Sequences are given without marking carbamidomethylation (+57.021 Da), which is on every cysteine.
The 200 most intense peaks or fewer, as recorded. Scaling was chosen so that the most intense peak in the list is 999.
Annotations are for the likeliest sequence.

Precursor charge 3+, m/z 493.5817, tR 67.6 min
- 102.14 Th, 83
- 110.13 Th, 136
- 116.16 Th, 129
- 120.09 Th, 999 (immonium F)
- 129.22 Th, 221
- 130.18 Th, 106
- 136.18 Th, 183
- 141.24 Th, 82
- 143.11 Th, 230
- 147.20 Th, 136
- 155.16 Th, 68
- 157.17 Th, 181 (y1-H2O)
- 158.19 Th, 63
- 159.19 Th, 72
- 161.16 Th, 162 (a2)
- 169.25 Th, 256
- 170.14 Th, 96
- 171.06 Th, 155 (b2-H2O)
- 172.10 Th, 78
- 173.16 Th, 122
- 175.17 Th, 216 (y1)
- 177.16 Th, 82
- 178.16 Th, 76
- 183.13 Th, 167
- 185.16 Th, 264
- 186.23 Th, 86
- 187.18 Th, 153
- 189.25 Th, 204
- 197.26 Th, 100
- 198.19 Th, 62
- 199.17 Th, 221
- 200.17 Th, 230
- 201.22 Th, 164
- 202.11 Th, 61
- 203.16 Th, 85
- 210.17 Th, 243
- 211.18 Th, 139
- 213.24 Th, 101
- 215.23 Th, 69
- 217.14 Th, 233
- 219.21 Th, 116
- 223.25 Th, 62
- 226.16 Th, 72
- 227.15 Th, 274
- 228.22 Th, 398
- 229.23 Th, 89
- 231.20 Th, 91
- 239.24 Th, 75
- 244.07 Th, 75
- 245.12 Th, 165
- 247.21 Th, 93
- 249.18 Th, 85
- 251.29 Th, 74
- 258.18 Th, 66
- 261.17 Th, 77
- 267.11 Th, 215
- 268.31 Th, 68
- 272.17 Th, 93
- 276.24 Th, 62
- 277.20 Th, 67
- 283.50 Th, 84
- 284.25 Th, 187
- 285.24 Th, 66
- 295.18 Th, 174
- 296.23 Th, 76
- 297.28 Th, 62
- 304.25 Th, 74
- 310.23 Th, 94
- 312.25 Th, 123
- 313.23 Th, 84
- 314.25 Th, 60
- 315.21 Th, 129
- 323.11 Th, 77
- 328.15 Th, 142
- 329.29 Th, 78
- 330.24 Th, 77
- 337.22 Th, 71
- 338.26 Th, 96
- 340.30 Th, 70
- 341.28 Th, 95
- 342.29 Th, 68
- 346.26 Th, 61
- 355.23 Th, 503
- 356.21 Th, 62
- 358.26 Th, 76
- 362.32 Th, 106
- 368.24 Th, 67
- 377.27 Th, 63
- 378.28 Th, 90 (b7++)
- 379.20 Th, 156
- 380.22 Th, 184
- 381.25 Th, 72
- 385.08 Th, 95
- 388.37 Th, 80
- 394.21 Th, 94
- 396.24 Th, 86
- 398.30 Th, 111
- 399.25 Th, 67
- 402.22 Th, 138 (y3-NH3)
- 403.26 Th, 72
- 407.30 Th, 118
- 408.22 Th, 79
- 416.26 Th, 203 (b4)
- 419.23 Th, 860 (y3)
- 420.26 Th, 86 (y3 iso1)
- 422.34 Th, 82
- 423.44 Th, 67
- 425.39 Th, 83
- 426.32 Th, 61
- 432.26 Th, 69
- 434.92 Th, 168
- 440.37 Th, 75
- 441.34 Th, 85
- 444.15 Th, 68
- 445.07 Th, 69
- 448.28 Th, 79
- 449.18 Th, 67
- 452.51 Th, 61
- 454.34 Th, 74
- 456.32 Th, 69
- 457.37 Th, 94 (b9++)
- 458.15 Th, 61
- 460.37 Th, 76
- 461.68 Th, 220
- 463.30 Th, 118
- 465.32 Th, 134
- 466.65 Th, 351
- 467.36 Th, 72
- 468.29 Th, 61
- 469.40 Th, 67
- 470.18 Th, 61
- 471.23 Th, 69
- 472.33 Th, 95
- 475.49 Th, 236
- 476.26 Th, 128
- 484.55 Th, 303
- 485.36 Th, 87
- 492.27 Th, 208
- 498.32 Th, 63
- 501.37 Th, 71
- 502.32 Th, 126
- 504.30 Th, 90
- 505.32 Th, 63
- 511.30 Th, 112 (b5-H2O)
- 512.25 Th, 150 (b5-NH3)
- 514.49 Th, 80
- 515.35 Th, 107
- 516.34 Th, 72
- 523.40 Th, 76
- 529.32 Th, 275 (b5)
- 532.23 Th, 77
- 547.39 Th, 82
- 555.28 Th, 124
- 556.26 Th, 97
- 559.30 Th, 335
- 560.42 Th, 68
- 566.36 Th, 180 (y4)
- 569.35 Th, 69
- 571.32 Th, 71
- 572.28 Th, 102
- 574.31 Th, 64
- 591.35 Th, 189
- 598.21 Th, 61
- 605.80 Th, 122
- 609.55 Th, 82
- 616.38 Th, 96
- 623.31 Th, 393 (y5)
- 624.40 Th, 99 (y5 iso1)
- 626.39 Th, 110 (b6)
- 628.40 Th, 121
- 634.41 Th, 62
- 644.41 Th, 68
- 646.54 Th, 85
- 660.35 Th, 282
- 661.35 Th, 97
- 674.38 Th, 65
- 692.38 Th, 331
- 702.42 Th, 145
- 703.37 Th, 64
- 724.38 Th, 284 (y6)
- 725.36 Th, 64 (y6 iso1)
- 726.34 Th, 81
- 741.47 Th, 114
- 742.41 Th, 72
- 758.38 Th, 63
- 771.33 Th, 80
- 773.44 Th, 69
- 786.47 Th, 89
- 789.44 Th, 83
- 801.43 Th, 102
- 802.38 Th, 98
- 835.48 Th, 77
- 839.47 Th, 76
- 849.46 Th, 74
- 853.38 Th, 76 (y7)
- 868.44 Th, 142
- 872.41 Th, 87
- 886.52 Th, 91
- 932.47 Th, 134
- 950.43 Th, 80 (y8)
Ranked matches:
  STLNLPETGFPM(+15.99)R [confident, 99%]
Modifications: oxidation on M12
Elemental formula: C64H103N17O21S
Calculated mass: 1477.7235 Da
Precursor mass error: -0.2 ppm
Share of listed intensity explained: 20%
Backbone bonds with an ion: 8 of 12

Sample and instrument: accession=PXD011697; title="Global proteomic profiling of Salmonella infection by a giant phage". The origin of the sample is Salmonella phage SPN3US. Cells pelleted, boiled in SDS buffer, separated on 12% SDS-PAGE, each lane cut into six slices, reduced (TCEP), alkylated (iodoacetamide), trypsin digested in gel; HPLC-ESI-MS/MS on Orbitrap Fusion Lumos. Experimental condition: material: cells; medium: M9CA medium with glucose. The peptides result from digestion with trypsin. Instrument for these spectra: Orbitrap Fusion Lumos. MS2 resolution: low (0.5 m/z tolerance).